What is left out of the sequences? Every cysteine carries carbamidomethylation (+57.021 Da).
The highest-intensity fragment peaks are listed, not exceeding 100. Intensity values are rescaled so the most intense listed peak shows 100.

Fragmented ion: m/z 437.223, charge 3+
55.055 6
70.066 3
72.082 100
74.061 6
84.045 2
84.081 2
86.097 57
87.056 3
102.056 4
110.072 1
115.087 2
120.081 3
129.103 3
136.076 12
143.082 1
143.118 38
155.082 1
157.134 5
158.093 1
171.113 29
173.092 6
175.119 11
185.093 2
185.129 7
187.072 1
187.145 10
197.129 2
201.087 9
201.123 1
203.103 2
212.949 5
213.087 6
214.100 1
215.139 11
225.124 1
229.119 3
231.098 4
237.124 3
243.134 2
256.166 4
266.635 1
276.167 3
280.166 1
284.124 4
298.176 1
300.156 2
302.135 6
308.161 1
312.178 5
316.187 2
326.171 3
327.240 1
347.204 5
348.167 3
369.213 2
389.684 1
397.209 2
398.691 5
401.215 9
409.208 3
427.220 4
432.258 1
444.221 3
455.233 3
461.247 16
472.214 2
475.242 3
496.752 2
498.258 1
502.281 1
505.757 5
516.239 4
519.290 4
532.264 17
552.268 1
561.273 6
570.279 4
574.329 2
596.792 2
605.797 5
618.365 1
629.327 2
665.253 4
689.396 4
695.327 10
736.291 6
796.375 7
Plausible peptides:
1. VAETLTYGYHR 0.99
Calculated mass: 1308.6463 Da
Intensity explained: 73%
Bond coverage: 10 of 10
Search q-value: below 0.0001
From protein: UDP-glucuronic acid decarboxylase 1 (CNAG_03322, J9VQK9)
Fragment matches:
- immonium V, 72.082
- immonium T, 74.061
- immonium E-H2O, 84.045
- immonium L/I, 86.097
- immonium E, 102.056
- immonium H, 110.072
- immonium Y, 136.076
- a2, 143.118
- y1-NH3, 158.093
- b2, 171.113
- internal AE-CO, 173.092
- y1, 175.119
- internal TL-CO, 187.145
- internal TL-H2O, 197.129
- internal AE, 201.087
- internal ET-CO, 203.103
- internal ET-H2O, 213.087
- internal TL, 215.139
- internal ET, 231.098
- y4 2+, 266.635
- internal AET-H2O, 284.124
- internal TLT-H2O, 298.176
- b3, 300.156
- internal AET, 302.135
- y2, 312.178
- internal TLT, 316.187
- y5 2+, 348.167
- y6-H2O 2+, 389.684
- y6 2+, 398.691
- y7 2+, 455.233
- y3, 475.242
- y8-H2O 2+, 496.752
- y8 2+, 505.757
- y4, 532.264
- y9-H2O 2+, 561.273
- y9 2+, 570.279
- y10-H2O 2+, 596.792
- y10 2+, 605.797
- y5, 695.327
- y6, 796.375

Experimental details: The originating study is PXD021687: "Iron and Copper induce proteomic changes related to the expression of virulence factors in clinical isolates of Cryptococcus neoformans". Sample species: Cryptococcus neoformans VNI. Sample details: strain: clinical isolate 2807 (VNI); material: cytoplasmic protein extract of yeast cells; medium: minimal medium. Enzyme used for proteolysis: trypsin. Note that the instrument was Q Exactive HF.